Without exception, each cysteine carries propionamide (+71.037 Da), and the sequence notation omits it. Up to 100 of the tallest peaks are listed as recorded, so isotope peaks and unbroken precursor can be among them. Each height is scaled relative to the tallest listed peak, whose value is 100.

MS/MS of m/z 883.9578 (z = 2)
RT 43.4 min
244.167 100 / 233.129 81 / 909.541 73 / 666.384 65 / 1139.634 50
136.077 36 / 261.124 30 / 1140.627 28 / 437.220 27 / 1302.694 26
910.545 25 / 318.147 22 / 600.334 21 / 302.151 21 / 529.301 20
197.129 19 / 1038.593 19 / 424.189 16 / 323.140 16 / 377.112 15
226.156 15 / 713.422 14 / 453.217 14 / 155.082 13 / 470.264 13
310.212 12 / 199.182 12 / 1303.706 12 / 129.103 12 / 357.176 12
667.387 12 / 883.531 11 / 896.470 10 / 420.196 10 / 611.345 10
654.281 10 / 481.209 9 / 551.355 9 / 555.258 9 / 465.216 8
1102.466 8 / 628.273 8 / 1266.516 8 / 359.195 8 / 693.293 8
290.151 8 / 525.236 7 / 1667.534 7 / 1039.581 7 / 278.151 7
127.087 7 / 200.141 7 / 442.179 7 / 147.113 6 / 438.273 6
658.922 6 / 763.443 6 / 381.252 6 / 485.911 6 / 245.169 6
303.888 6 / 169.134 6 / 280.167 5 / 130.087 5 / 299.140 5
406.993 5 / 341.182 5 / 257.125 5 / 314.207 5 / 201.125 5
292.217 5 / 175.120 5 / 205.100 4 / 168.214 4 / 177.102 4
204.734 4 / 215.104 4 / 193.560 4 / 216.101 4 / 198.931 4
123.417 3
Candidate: FGPYYTEPVIAGLDPK
Confidence: almost certain, 99%
Modified residues: none
Formula: C85H123N17O24
Bond coverage: 12 of 15
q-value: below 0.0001
From protein: Proteasome subunit beta type-3 (PSMB3, P49720)
Location: 100-115
Neutral mass: 1765.901 Da
Ions assigned: y2 244.167 | y9 909.541 | y11 1139.634 | Y immonium 136.077 | a4 437.220 | y12 1302.694 | y9 iso1 910.545 | int(GPY) 318.147 | y6 600.334 | b3 302.151 | y5 529.301 | y10 1038.593 | int(PYY) 424.189 | y2-H2O 226.156 | y7 713.422 | int(PVI) 310.212 | y12 iso1 1303.706 | y1-H2O 129.103 | int(AGLD) 357.176 | int(PYYTE) 654.281 | int(GPYY) 481.209 | int(PVIAGL) 551.355 | b4 465.216 | b5 628.273 | y3 359.195 | int(PYYT) 525.236 | y1 147.113 | int(PVIAG) 438.273 | int(PVIA) 381.252 | y2 iso1 245.169 | y1-NH3 130.087 | y3-H2O 341.182 | b2 205.100 | a2 177.102

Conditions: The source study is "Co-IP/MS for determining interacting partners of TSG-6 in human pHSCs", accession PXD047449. Source species: Homo sapiens. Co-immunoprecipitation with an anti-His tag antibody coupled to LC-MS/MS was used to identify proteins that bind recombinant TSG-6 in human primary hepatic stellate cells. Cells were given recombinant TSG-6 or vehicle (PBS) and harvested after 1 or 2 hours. The sample: material: primary hepatic stellate cells; treatment: vehicle (PBS); time: 1 h; extract: anti-His tag co-immunoprecipitation. Proteolytic enzyme: trypsin. Setup: Orbitrap Fusion, HCD.